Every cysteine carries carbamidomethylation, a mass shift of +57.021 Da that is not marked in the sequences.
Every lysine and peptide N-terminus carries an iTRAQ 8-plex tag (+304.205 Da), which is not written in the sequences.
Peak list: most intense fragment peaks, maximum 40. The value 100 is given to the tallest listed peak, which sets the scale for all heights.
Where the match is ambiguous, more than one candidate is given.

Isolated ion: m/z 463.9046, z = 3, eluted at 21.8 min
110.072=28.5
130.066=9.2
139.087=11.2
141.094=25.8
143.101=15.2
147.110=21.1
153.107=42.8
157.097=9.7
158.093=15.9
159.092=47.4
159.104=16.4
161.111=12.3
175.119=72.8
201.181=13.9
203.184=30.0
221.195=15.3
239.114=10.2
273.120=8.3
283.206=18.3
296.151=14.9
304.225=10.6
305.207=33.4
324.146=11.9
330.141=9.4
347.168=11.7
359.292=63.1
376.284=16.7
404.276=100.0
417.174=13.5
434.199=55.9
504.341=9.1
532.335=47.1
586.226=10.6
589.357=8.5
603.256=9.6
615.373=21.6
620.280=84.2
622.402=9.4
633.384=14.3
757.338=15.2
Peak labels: y1+ +R 175.119, y3+ +GD 347.168, y4+ +S 434.199, y5+ +W 620.280, y6+ +H 757.338, b1+ +V 404.276, b2+ +Q 532.335, b3+ +T 633.384, y1-NH3+ 158.093, y2-NH3+ 273.120, y3-NH3+ 330.141, y4-NH3+ 417.174, y5-NH3+ 603.256, b3-H2O+ 615.373, a1+ 376.284, a2+ 504.341, int. TH 239.114, int. HW-CO 296.151, int. HW 324.146, immonium H 110.072, immonium W 159.092
What it could be:
- VQTHWSGDR, probable, 90%
Modifications: only the fixed ones
Chemical formula: C53[13C]7H92N19[15N]O18
Explained intensity: 62%
Bonds covered: 7 of 8
Measured neutral mass: 1388.692 Da
Residues the ladder does not order: G7-D8

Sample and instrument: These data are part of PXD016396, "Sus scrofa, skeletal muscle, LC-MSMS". The biological material was derived from Sus scrofa domesticus. Muscle lysed in SDS/urea buffer with PMSF, reduced with TCEP, alkylated with iodoacetamide, trypsin digested, iTRAQ 8-plex labelled, pooled and fractionated; nano-LC-MS/MS on an Orbitrap instrument. Sample conditions: run type: fraction series; strain: Duroc x Landrace x Large White crossbred; material: longissimus dorsi skeletal muscle; multiplexed diets: control (1.31% lysine), lysine deficiency (0.83% lysine), lysine rescue, pooled reference; fraction: 14. The protease here was trypsin. The instrument in this experiment was Orbitrap Fusion; ions were fragmented by HCD.